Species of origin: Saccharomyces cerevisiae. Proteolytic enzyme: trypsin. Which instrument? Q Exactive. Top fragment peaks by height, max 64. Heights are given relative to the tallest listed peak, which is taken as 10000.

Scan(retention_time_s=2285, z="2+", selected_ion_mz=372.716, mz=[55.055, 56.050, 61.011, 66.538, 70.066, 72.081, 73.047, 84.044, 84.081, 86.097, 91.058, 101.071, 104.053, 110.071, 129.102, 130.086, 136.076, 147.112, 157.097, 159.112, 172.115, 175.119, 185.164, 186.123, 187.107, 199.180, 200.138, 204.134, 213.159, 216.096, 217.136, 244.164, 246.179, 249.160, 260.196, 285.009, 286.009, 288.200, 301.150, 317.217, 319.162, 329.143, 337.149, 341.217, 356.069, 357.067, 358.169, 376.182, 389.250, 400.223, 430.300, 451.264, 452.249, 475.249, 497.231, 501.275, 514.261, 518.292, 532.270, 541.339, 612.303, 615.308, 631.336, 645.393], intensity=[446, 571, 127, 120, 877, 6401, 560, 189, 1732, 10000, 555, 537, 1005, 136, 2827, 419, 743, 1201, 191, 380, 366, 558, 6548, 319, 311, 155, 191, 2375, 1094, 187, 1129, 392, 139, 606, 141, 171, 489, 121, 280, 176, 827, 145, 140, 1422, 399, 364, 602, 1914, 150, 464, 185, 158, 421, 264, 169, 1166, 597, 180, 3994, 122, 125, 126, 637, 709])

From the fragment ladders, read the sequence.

In neutral form, the 2+ precursor at m/z 372.716 has a mass of 743.417 Da.

y series | from C-terminus | start H2O + H+ (19.018):
y1 147.112: +128.094 = K
y2 204.134: +57.022 = G
y3 319.162: +115.028 = a gap consistent with D
y4 376.182: +57.020 = G
y5 475.249: +99.067 = V
y6 532.270: +57.021 = G
y7 631.336: +99.066 = V
From the end of the y ladder to the whole peptide (MH+): 113.09 = L/I

That gives LVGVG[gap 115.028]GK; these steps do not settle the rest. L is written for L/I.

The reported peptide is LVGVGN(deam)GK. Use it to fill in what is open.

115.028: N(deam), 115.027 by calculation
Calculated mass 743.418 Da; observed 743.417 Da.

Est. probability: 99%
What each peak is: 147.11 (y1+), 204.13 (y2+), 319.16 (y3+), 376.18 (y4+), 475.25 (y5+), 532.27 (y6+), 631.34 (y7+), 213.16 (b2+), 129.10 (y1-H2O+), 130.09 (y1-NH3+), 186.12 (y2-H2O+), 187.11 (y2-NH3+), 301.15 (y3-H2O+), 358.17 (y4-H2O+), 185.16 (a2+), 157.10 (int VG), 329.14 (int GVGN(deam)), 72.08 (immonium V), 84.08 (immonium K-NH3), 86.10 (immonium L/I)